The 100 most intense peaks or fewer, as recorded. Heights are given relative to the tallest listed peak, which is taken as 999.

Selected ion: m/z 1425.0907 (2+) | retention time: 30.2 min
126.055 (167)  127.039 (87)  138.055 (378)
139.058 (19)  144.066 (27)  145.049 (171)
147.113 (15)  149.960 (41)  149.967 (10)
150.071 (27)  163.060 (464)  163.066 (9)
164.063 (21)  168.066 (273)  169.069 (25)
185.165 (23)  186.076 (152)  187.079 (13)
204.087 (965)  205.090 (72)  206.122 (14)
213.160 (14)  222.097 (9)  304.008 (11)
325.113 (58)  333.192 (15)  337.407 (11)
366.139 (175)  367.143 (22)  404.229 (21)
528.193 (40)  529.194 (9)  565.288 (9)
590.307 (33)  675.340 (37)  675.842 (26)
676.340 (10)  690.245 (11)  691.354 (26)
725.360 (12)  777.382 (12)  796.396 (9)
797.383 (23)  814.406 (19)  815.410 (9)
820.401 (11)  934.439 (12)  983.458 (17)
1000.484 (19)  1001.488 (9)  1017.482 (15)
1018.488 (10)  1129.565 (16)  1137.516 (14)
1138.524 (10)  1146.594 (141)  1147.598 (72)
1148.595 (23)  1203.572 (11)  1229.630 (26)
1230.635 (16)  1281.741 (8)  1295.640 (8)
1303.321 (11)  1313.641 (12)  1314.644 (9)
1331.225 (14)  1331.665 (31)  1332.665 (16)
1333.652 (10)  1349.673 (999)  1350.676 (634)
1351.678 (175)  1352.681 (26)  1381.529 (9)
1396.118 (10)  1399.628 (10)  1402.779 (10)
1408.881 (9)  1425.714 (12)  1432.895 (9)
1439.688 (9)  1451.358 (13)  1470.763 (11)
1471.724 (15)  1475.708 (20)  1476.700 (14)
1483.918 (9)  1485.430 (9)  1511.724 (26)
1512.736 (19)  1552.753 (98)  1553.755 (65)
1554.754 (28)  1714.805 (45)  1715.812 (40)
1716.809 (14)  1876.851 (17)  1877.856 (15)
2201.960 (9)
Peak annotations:
138.06  HexNAc fragment oxonium
139.06  HexNAc fragment oxonium iso1
144.07  HexNAc fragment oxonium
147.11  y1
168.07  HexNAc-2H2O oxonium
169.07  HexNAc-2H2O oxonium iso1
185.17  a2
186.08  HexNAc-H2O oxonium
187.08  HexNAc-H2O oxonium iso1
204.09  HexNAc oxonium
205.09  HexNAc oxonium iso1
213.16  b2
333.19  y2
366.14  HexHexNAc oxonium
367.14  HexHexNAc oxonium iso1
404.23  y3
528.19  Hex2HexNAc oxonium
529.19  Hex2HexNAc oxonium iso1
590.31  y4
675.34  Y1++
675.84  Y1++ iso1
676.34  Y1++ iso2
691.35  y5
725.36  b6-H2O
797.38  b7-NH3
814.41  b7
815.41  b7 iso1
820.40  y6
934.44  y7
983.46  b8-NH3
1000.48  b8
1001.49  b8 iso1
1146.59  Y0
1147.60  Y0 iso1
1148.60  Y0 iso2
1349.67  Y1
1350.68  Y1 iso1
1351.68  Y1 iso2
1352.68  Y1 iso3
1552.75  Y2
1553.76  Y2 iso1
1554.75  Y2 iso2
1714.81  Y3
1715.81  Y3 iso1
1716.81  Y3 iso2
1876.85  Y4
1877.86  Y4 iso1
Proposed sequence: VIN[Glycan:HexNAc2Hex8]ETWAWK
Match probability: 0.90
Modified residues: an N-glycan of composition HexNAc2Hex8 on N3 | Calculated monoisotopic mass: 2848.1683 Da | Error: -0.5 ppm | Share of listed intensity explained: 75% | Cleavages seen: 7 of 8 | Protein: Hypoxia up-regulated protein 1 (HYOU1, Q9Y4L1)

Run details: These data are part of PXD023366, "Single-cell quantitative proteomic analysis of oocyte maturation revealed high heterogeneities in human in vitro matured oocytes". The analysed material came from Homo sapiens. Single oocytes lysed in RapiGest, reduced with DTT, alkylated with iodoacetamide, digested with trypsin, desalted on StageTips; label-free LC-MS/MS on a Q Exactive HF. Conditions of this sample: material: oocyte (single cell); time: germinal vesicle stage; treatment: none (immature). The enzyme used for digestion was trypsin. How were the spectra acquired? On Q Exactive HF, using HCD.